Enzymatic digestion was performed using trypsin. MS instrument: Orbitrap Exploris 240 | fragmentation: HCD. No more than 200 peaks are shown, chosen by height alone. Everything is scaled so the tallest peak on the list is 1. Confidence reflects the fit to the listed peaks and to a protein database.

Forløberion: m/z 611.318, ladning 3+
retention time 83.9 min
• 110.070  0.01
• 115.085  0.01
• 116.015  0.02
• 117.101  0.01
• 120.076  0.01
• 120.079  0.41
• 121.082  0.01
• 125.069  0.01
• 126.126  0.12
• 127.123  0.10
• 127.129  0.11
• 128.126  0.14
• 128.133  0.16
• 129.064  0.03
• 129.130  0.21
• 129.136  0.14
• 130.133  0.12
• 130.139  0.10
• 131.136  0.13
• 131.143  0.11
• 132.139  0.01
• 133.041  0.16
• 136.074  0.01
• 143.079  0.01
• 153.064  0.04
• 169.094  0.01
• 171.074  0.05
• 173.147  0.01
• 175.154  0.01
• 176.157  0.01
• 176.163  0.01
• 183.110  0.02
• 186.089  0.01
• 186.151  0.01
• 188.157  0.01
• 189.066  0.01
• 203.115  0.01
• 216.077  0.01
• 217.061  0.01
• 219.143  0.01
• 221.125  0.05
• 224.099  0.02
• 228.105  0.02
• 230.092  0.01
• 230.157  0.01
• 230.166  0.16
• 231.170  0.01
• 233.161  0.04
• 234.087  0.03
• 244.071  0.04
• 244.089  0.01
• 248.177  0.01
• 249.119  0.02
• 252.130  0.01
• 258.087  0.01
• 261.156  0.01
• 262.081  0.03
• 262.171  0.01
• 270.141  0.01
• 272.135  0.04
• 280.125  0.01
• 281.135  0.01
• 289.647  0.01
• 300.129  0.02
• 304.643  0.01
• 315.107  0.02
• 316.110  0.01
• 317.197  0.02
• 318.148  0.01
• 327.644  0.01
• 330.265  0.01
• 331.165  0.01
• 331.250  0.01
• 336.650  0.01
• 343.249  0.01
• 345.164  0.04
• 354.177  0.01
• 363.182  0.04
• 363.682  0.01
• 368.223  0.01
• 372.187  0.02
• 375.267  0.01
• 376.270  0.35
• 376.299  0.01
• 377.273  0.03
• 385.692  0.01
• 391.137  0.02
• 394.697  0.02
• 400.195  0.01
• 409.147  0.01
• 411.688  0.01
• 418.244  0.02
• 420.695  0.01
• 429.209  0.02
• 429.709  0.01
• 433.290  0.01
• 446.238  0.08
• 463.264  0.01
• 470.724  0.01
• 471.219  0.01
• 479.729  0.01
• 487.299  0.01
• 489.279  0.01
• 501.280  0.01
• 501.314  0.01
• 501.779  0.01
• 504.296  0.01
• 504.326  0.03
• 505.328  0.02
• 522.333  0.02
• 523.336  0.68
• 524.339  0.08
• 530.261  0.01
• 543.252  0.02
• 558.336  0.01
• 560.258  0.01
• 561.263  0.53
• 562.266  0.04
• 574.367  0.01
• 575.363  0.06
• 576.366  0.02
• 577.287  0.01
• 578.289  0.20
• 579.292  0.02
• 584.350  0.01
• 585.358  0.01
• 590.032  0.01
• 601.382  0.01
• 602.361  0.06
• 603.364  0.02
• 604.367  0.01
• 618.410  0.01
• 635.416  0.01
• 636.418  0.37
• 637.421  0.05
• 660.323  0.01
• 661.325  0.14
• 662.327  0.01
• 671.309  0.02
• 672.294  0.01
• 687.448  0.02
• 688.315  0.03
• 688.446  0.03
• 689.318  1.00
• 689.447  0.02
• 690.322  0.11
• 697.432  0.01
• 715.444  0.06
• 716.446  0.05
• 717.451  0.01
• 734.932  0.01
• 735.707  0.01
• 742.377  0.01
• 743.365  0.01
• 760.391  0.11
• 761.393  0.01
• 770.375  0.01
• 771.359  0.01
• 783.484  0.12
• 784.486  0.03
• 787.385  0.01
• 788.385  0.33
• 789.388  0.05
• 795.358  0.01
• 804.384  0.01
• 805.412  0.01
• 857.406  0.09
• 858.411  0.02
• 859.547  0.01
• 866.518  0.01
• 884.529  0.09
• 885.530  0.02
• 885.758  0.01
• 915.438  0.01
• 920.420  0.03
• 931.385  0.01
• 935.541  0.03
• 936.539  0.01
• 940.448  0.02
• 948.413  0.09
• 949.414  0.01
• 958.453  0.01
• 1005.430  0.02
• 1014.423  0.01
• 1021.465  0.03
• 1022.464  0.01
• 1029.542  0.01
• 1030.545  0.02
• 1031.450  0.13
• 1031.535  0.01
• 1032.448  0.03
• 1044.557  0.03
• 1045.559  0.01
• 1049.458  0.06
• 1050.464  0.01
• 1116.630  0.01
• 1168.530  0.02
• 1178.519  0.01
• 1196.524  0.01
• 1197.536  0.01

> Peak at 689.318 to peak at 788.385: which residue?
The spacing comes out at 99.067. That corresponds to valine (V), residue mass 99.068.

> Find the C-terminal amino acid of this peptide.
Lysine [K].

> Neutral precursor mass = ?
Applying (m/z − 1.00728) × 3 yields 1830.932 Da.

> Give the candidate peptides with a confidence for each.
[+229.1629]-SEDQVC[+57.0215]TFLFK[+229.1629]
Certainty: confident

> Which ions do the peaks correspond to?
{"376.27": "y1", "523.34": "y2", "262.17": "y2++", "636.42": "y3", "783.48": "y4", "884.53": "y5", "1044.56": "y6", "317.20": "b1", "446.24": "b2", "561.26": "b3", "689.32": "b4", "788.39": "b5", "948.41": "b6", "1049.46": "b7", "1196.52": "b8", "505.33": "y2-H2O", "618.41": "y3-H2O", "866.52": "y5-H2O", "543.25": "b3-H2O", "671.31": "b4-H2O", "672.29": "b4-NH3", "770.38": "b5-H2O", "771.36": "b5-NH3", "931.39": "b6-NH3", "1031.45": "b7-H2O", "1178.52": "b8-H2O", "418.24": "a2", "661.33": "a4", "760.39": "a5", "920.42": "a6", "1021.47": "a7", "1168.53": "a8", "221.13": "internal TF-CO", "233.16": "internal FL-CO", "234.09": "internal C[+57.0215]T-CO", "244.07": "internal C[+57.0215]T-H2O", "244.09": "internal DQ", "249.12": "internal TF", "261.16": "internal FL", "262.08": "internal C[+57.0215]T", "391.14": "internal C[+57.0215]TF-H2O", "409.15": "internal C[+57.0215]TF", "120.08": "immonium F", "133.04": "immonium C(cam)", "230.17": "cleaved tag", "126.13": "tag reporter", "127.12": "tag reporter", "127.13": "tag reporter", "128.13": "tag reporter", "128.13": "tag reporter", "129.13": "tag reporter", "129.14": "tag reporter", "130.13": "tag reporter", "130.14": "tag reporter", "131.14": "tag reporter", "131.14": "tag reporter", "121.08": "immonium F M+1", "132.14": "tag reporter M+1", "231.17": "cleaved tag M+1", "377.27": "y1 M+1", "524.34": "y2 M+1", "562.27": "b3 M+1", "637.42": "y3 M+1", "662.33": "a4 M+1", "690.32": "b4 M+1", "761.39": "a5 M+1", "784.49": "y4 M+1", "789.39": "b5 M+1", "885.53": "y5 M+1", "949.41": "b6 M+1", "1022.46": "a7 M+1", "1032.45": "b7-H2O M+1", "1045.56": "y6 M+1", "1050.46": "b7 M+1", "1197.54": "b8 M+1"}